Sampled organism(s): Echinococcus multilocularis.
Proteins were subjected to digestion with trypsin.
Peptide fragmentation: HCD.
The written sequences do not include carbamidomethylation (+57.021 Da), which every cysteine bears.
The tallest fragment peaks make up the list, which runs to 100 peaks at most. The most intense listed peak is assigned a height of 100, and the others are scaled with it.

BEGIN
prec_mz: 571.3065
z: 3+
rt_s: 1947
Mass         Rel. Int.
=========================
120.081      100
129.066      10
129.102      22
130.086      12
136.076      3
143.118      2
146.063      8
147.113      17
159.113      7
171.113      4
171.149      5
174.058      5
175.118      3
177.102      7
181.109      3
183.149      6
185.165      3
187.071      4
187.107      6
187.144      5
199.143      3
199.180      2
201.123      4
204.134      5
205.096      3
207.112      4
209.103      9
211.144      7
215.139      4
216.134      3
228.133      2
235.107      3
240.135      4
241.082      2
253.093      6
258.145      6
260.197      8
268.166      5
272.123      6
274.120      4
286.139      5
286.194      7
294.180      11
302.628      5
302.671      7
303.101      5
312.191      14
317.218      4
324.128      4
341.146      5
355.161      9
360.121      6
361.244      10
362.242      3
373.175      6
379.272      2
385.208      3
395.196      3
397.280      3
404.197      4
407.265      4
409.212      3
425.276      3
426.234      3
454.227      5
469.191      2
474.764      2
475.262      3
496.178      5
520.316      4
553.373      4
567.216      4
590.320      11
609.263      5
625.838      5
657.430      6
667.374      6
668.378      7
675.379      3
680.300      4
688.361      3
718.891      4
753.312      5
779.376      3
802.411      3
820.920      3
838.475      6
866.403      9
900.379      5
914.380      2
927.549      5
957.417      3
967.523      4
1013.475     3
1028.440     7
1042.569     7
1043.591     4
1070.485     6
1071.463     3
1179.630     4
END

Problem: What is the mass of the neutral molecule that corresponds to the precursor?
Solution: Mass (neutral) 1710.898 Da, computed as (m/z − 1.00728) × 3.

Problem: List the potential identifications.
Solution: AGFSVAHDENIPLTIK
Conf.: 0.99

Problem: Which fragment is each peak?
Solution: 120.081 (Imm-F) | 129.066 (b2+) | 129.102 (y1-H2O+) | 130.086 (y1-NH3+) | 147.113 (y1+) | 240.135 (SVA-H2O internal) | 258.145 (SVA internal) | 260.197 (y2+) | 286.194 (y5++) | 294.180 (PLT-H2O internal) | 312.191 (PLT internal) | 324.128 (AHD internal) | 361.244 (y3+) | 425.276 (IPLT internal) | 454.227 (ENIP internal) | 496.178 (HDEN internal) | 553.373 (y5-H2O+) | 590.320 (y10++) | 625.838 (y11++) | 675.379 (y12++) | 718.891 (y13++) | 927.549 (y8+) | 1028.440 (b10+) | 1042.569 (y9+) | 1179.630 (y10+)

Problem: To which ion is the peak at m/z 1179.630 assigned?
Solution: The ion y10+ gives the peak at m/z 1179.630; it corresponds to the last 10 residues (HDENIPLTIK), charge 1+.

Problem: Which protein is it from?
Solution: Expressed conserved protein (EmuJ_001097100, A0A068YIV8), residues 138 to 153.

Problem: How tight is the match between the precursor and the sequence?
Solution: Against the calculated m/z of 571.3053, the error is +2.1 ppm.